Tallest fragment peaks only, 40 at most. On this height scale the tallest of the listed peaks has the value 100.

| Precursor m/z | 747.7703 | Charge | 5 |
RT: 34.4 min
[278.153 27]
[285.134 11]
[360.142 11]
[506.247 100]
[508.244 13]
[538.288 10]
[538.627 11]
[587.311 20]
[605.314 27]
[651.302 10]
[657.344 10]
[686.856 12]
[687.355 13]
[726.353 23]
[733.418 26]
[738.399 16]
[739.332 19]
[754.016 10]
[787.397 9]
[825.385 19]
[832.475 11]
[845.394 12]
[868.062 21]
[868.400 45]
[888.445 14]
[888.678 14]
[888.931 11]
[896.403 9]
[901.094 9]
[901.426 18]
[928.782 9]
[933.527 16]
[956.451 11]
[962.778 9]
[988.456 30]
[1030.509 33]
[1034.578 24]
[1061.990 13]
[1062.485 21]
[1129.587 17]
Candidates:
#1 GKWERPFEVKDTEEEDFHVDQVTTVKVPMMK 99%
Modifications: none
Elemental formula: C166H256N42O52S2
Matched intensity: 78%
Backbone bonds with an ion: 16 of 30
Protein: Alpha-1-antitrypsin (SERPINA1, P01009)
Protein positions: 216-246
Observed mass: 3733.815 Da
Residues whose order the peaks leave open: G1-R5, P6-E8, K10-D11, T12-D16, V19-D20, P28-M29, M30-K31
Explained peaks: {"278.153": "y_2", "285.134": "internal FH", "360.142": "internal TEE", "506.247": "y_4", "538.288": "y_14 3+", "538.627": "y_14 3+ isotope", "587.311": "y_15 3+", "605.314": "y_5", "657.344": "b_5", "686.856": "b_11 2+", "687.355": "b_11 2+ isotope", "733.418": "y_6", "738.399": "y_13 2+", "754.016": "b_18 3+", "825.385": "b_20 3+", "832.475": "y_7", "868.062": "b_21 3+", "868.400": "b_21 3+ isotope", "901.094": "b_22 3+", "901.426": "b_22 3+ isotope", "933.527": "y_8", "988.456": "b_16 2+", "1030.509": "b_8", "1034.578": "y_9", "1061.990": "b_17 2+", "1062.485": "b_17 2+ isotope", "1129.587": "b_9"}

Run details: The sample was sourced from Homo sapiens. Sample conditions: material: lung tissue; clinical group: lung squamous cell carcinoma tumor; method: label-free LC-MS/MS, Q Exactive, basic reversed-phase fractionation; fraction: bRPLC fraction 02. Enzyme used for proteolysis: trypsin. The experiment used HCD for fragmentation.